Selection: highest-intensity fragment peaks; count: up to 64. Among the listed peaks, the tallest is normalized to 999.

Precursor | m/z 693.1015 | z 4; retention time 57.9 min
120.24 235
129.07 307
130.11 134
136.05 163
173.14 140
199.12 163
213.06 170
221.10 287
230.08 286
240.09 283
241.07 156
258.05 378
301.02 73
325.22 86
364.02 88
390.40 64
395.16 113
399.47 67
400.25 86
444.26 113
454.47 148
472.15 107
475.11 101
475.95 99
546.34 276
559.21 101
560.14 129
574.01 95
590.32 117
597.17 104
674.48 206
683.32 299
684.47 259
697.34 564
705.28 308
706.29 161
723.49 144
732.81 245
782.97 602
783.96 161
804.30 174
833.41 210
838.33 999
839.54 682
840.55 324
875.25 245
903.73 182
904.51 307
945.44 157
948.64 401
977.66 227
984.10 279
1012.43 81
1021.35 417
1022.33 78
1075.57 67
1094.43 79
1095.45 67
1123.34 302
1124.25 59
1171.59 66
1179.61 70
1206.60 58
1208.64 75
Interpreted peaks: 120.24 imm(F) | 129.07 y1-H2O | 230.08 a2 | 240.09 b2-H2O | 258.05 b2 | 395.16 b4-NH3 | 475.11 y4 | 546.34 y5 | 560.14 y14^3 | 674.48 y6 | 723.49 y12-H2O^2 | 732.81 y12^2 | 782.97 y13^2 | 838.33 y22^3 | 875.25 b23^3 or y23-H2O^3 | 945.44 b9-H2O | 977.66 y16^2 | 1021.35 y17^2 | 1075.57 b10-NH3 | 1094.43 y18^2 | 1123.34 y19^2 | 1179.61 y20^2 | 1206.60 y10
Best match: QEPGLGFSFELTEQQKEFQATARK [confident, 99%]
Modified residues: none; Molecular formula: C123H189N33O40; Calculated mass: 2768.3770 Da; Bond coverage: 13 of 23; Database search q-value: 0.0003; Protein's organism: Mus musculus; Observed mass: 2768.377 Da; Residues whose order the peaks leave open: Q1-E2, P3-G4, F9-E10, E13-Q14, Q15-F18, T21-K24

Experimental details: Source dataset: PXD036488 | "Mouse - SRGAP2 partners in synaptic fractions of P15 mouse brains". Species: Mus musculus. The sample: strain: Swiss; material: brain synaptic membrane fraction; time: postnatal day 15; extract: co-immunoprecipitation, on-bead tryptic digest. Proteolysis: trypsin. The instrument in this experiment was Orbitrap Fusion; ions were fragmented by HCD. The fragment scans are low resolution (about ±0.5 m/z).